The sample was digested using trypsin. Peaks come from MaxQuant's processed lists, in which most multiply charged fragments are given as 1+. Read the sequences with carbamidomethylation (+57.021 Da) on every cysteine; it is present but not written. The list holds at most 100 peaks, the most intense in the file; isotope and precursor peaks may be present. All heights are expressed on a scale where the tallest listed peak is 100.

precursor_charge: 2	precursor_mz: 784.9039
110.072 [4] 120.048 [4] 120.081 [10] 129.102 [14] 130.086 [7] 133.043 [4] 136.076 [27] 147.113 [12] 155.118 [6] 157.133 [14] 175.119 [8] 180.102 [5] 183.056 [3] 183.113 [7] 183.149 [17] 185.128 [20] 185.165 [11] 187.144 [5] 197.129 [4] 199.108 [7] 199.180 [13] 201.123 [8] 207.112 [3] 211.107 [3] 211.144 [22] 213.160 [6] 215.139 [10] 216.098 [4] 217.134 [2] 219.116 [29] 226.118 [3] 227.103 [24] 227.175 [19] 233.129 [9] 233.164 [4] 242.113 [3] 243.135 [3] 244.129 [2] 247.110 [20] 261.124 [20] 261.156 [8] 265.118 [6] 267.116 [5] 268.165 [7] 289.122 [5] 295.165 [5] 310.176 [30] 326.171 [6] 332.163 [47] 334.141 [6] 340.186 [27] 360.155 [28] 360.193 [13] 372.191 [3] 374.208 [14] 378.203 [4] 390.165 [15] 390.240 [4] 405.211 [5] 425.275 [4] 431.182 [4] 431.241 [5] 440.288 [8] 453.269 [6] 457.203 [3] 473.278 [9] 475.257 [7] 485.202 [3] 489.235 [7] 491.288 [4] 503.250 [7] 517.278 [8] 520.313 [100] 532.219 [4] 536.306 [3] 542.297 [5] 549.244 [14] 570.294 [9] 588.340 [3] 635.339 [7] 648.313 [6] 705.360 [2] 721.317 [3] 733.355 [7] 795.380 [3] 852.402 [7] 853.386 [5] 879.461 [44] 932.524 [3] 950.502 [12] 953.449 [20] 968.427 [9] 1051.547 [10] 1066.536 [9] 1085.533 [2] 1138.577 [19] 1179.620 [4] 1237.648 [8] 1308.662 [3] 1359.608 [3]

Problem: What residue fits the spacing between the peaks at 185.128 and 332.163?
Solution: Gap: 147.035 | Match: methionine (M) with oxidation | Residue mass: 147.035

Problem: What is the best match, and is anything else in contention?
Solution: ALM[+15.9949]VSTAPFDPLYK [99%]

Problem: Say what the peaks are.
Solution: 147.113 is y1; 310.176 is y2; 520.313 is y4; 635.339 is y5; 879.461 is y7; 950.502 is y8; 1051.547 is y9; 1138.577 is y10; 1237.648 is y11; 185.128 is b2; 332.163 is b3; 129.102 is y1-18; 130.086 is y1-17; 268.165 is b3-64; 157.133 is a2; 326.171 is DPL internal; 334.141 is M[+15.9949]VS internal; 360.155 is PFD internal; 360.193 is LM[+15.9949]V internal; 374.208 is PLY internal; 489.235 is DPLY internal; 570.294 is PFDPL internal; 733.355 is PFDPLY internal; 120.081 is imm F; 136.076 is imm Y

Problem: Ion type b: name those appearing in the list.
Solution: b2 and b3.